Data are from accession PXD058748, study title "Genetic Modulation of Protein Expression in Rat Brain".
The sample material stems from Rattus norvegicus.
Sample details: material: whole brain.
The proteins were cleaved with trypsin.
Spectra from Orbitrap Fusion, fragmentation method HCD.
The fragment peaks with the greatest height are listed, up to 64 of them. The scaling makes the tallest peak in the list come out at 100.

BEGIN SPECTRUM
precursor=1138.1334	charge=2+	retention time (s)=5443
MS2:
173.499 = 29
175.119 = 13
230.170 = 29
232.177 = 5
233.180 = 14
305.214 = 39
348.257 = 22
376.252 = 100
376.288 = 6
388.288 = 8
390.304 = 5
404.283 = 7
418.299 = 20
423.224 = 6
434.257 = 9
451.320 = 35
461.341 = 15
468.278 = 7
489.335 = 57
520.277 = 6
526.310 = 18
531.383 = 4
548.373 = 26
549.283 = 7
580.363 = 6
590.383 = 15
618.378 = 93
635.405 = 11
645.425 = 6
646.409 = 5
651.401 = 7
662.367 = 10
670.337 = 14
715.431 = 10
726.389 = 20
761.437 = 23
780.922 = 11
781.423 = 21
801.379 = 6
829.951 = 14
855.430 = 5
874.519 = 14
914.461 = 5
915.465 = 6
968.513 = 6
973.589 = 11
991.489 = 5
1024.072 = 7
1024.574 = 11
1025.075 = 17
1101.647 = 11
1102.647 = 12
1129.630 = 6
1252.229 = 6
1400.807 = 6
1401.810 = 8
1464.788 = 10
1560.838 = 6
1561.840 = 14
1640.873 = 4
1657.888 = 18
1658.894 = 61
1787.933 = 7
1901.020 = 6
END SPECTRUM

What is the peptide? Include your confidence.
1. (+304.21)-AIEPPPLDAVIEAEHTLR, probability 99%

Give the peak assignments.
175.119 = y1 | 526.310 = y4 | 726.389 = y6 | 855.430 = y7 | 968.513 = y8 | 1560.838 = y14 | 780.922 = y14²⁺ | 1657.888 = y15 | 376.252 = b1 | 489.335 = b2 | 618.378 = b3 | 715.431 = b4 | 1640.873 = y15-NH3 | 348.257 = a1 | 461.341 = a2 | 590.383 = a3 | 1129.630 = p-NH3²⁺ | 423.224 = int PPLD | 520.277 = int PPPLD | 305.214 = tag ion